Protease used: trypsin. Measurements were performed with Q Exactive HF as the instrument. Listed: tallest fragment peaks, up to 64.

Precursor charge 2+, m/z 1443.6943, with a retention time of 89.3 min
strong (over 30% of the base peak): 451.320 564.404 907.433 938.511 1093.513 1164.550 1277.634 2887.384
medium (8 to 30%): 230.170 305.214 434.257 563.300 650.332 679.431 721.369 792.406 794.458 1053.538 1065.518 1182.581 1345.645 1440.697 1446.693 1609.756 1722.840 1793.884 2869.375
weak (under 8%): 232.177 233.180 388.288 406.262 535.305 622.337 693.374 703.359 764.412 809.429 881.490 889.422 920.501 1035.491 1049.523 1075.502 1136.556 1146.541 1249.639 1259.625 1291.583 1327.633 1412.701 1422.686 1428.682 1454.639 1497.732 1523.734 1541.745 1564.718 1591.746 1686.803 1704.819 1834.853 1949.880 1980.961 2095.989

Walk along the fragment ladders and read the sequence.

From precursor m/z 1443.6943 and charge 2+, the neutral mass comes to 2885.374 Da.

The y ions, taken from the C-terminus, build up from water plus a proton (19.018):
y1 451.320: +432.302 = K(+304.21)
y2 564.404: +113.084 = L/I
y3 679.431: +115.027 = D
y4 794.458: +115.027 = D
y5 881.490: +87.032 = S
y6 938.511: +57.021 = G
y7 1053.538: +115.027 = D
y8 1182.581: +129.043 = E
y9 1345.645: +163.064 = Y
y10 1446.693: +101.048 = T
y11 1609.756: +163.063 = Y
y12 1722.840: +113.084 = L/I
y13 1793.884: +71.044 = A
Gap between the last y ion and the whole peptide (MH+): 1092.50 = a stretch that the mass alone does not identify

The b ions, taken from the N-terminus, build up from a proton (1.007):
b1 434.257: +433.250 = E with the terminal +304.21
b2 563.300: +129.043 = E
b3 650.332: +87.032 = S
b4 721.369: +71.037 = A
b5 792.406: +71.037 = A
b6 907.433: +115.027 = D
b7 1093.513: +186.080 = W
b8 1164.550: +71.037 = A
b9 1277.634: +113.084 = L/I
b10 1440.697: +163.063 = Y
b11 1541.745: +101.048 = T
b12 1704.819: +163.074 = Y

This spectrum was matched to (+304.21)-EESAADWALYTYEDGSDDLK(+304.21), which has a computed mass of 2885.374 Da. The steps do not tell L from I, so the letters chosen there are not shown by the ladders.

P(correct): 0.99
What each peak is: intact tag at 305.214, a1 at 406.262, b1 at 434.257, y1 at 451.320, a2 at 535.305, b2 at 563.300, y2 at 564.404, a3 at 622.337, b3 at 650.332, y3 at 679.431, a4 at 693.374, b4-H2O at 703.359, b4 at 721.369, a5 at 764.412, b5 at 792.406, y4 at 794.458, y5 at 881.490, b6-H2O at 889.422, b6 at 907.433, y6-H2O at 920.501, y6 at 938.511, y7 at 1053.538, a7 at 1065.518, b7-H2O at 1075.502, b7 at 1093.513, a8 at 1136.556, b8-H2O at 1146.541, b8 at 1164.550, y8 at 1182.581, a9 at 1249.639, b9-H2O at 1259.625, b9 at 1277.634, y9-H2O at 1327.633, y9 at 1345.645, a10 at 1412.701, b10-H2O at 1422.686, y10-H2O at 1428.682, b10 at 1440.697, y10 at 1446.693, b11-H2O at 1523.734, b11 at 1541.745, y11-H2O at 1591.746, y11 at 1609.756, b12-H2O at 1686.803, b12 at 1704.819, y12 at 1722.840, y13 at 1793.884